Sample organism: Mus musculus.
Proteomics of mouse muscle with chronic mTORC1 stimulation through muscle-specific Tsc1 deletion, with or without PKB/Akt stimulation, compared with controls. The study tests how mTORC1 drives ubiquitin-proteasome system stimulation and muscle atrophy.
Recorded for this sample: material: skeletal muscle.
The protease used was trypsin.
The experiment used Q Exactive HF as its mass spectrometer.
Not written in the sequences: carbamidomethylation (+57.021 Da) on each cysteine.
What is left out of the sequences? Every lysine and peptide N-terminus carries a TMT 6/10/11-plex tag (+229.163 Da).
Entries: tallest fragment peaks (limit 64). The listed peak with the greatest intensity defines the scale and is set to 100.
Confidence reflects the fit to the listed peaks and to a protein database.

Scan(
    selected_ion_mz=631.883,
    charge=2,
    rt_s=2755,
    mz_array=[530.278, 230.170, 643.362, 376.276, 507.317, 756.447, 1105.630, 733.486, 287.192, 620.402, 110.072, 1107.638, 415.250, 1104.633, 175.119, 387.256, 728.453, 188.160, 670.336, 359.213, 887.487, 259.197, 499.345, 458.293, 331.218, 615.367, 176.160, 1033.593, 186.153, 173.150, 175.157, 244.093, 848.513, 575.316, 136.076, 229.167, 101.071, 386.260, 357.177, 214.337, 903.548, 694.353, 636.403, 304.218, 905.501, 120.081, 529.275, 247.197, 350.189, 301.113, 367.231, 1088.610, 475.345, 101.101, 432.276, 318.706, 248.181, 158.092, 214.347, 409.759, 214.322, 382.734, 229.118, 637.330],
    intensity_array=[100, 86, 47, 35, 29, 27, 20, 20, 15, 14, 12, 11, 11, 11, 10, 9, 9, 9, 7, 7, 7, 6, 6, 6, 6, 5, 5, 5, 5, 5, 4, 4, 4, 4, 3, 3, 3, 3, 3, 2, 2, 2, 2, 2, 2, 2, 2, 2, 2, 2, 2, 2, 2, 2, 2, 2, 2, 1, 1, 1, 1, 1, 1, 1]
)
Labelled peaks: 376.276 y1; 507.317 y2; 620.402 y3; 733.486 y4; 848.513 y5; 287.192 b1; 415.250 b2; 530.278 b3; 643.362 b4; 756.447 b5; 887.487 b6; 259.197 a1; 387.256 a2; 615.367 a4; 728.453 a5; 229.118 internal DL; 244.093 internal QD; 357.177 internal QDL; 101.071 imm Q; 230.170 tag ion
Potential peptides:
#1 GQDLIMK 99%
PTMs: only the fixed ones
Elemental formula: C50[13C]8H101N11[15N]2O15S
Monoisotopic mass: 1261.7470 Da
Share of listed intensity explained: 71%
Bond coverage: 6 of 6
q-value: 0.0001
Source protein: DnaJ homolog subfamily A member 4 (Dnaja4, Q9JMC3)
Location: 256-262
Neutral mass: 1261.751 Da
Order not shown by the fragments: none